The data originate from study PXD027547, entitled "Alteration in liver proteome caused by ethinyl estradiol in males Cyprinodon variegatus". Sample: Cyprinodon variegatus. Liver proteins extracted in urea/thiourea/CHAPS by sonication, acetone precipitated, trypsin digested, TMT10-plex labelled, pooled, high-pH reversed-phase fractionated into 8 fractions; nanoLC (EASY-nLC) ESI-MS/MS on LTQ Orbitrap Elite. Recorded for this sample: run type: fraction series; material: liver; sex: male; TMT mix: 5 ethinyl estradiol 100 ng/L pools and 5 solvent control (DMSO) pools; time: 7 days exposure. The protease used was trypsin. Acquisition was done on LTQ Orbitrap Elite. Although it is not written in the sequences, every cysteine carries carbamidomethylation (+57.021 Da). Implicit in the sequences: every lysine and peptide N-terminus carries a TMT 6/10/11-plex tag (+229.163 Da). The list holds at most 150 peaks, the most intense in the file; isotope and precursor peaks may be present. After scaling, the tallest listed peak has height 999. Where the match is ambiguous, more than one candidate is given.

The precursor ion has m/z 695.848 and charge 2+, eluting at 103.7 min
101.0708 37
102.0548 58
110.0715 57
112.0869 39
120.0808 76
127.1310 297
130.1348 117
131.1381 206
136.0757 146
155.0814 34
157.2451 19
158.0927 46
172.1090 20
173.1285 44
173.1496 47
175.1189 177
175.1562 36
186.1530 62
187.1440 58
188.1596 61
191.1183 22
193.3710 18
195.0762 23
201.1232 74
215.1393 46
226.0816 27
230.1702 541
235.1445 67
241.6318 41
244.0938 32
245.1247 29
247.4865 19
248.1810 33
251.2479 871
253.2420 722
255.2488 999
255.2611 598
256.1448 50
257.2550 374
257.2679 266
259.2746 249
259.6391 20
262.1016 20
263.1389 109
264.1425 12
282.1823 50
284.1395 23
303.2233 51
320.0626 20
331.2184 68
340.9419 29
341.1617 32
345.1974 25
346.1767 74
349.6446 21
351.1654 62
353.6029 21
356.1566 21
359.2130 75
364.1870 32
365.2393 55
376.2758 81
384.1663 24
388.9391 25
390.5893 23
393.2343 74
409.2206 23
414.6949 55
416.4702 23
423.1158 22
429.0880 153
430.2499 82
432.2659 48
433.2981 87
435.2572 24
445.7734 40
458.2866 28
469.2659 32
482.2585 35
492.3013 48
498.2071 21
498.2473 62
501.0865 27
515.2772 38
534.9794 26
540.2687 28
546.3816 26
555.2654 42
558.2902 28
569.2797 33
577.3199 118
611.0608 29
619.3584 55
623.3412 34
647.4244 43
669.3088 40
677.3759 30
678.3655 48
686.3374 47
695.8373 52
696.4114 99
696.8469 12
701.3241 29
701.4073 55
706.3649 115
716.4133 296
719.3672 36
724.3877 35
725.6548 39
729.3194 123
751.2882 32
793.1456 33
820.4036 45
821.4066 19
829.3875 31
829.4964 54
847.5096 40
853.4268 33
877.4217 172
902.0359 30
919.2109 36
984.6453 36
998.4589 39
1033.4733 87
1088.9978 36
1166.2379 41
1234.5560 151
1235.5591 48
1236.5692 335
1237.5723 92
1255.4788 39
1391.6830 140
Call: YVMTEEFSR [good, 90%]
Modifications: only the fixed ones | Molecular formula: C59[13C]4H96N13[15N]O19S | Calculated mass: 1389.6801 Da | Explained intensity: 18% | Backbone bonds with an ion: 7 of 8 | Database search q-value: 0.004 | Residues whose order the peaks leave open: F7-S8
Assigned peaks: 102.0548 immonium E; 112.0869 immonium R-NH3; 120.0808 immonium F; 127.1310 reporter; 130.1348 reporter; 131.1381 reporter; 136.0757 immonium Y; 158.0927 y1-NH3; 175.1189 y1; 230.1702 whole tag; 245.1247 y2-NH3; 365.2393 a1; 393.2343 b1; 409.2206 y3; 492.3013 b2; 623.3412 b3; 724.3877 b4; 853.4268 b5; 998.4589 y8
Likely also present: EAFENGPWGR (2+, m/z 696.35): 430.2499 b2; 577.3199 b3; 686.3374 y6; 820.4036 b5; 877.4217 b6